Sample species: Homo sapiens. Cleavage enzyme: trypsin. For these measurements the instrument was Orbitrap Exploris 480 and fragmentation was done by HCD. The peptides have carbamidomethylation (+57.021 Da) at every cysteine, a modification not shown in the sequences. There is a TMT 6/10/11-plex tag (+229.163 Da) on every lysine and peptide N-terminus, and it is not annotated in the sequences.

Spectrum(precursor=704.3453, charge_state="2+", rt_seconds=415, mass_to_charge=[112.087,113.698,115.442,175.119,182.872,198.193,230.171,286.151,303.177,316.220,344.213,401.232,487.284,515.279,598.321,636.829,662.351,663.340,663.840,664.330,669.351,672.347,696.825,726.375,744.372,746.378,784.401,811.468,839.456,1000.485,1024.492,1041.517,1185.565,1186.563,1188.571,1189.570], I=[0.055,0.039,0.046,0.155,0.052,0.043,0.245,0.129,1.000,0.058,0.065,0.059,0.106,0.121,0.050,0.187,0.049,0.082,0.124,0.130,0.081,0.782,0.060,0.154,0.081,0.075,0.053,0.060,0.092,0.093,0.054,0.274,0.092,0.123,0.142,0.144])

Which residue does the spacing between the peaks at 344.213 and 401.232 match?
The gap comes to 57.019. The residue that fits is glycine (G), residue mass 57.021.

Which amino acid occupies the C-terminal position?
Arginine, written R.

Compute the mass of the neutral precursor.
(m/z − 1.00728) × 2 = 1406.676 Da.

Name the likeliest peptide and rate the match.
* NGNM[Oxidation]AGISDQR (confidence 0.99)

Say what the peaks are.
{"175.119": "y(1)", "303.177": "y(2)", "746.378": "y(7)", "344.213": "b(1)", "401.232": "b(2)", "515.279": "b(3)", "286.151": "y(2)-NH3", "1000.485": "y(10)-CH4SO", "669.351": "b(5)-CH4SO", "726.375": "b(6)-CH4SO", "839.456": "b(7)-CH4SO", "1041.517": "b(9)-CH4SO", "316.220": "a(1)", "487.284": "a(3)", "672.347": "precursor-CH4SO²⁺", "112.087": "R-NH3 immonium", "230.171": "cleaved tag"}

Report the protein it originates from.
Heparin cofactor 2 (SERPIND1, P05546), residues 421 to 431.

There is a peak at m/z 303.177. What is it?
At m/z 303.177 the ion is y(2), which denotes the last 2 residues (QR), charge 1+.

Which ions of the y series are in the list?
y1, y2 and y7.

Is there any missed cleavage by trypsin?
Missed cleavages: none.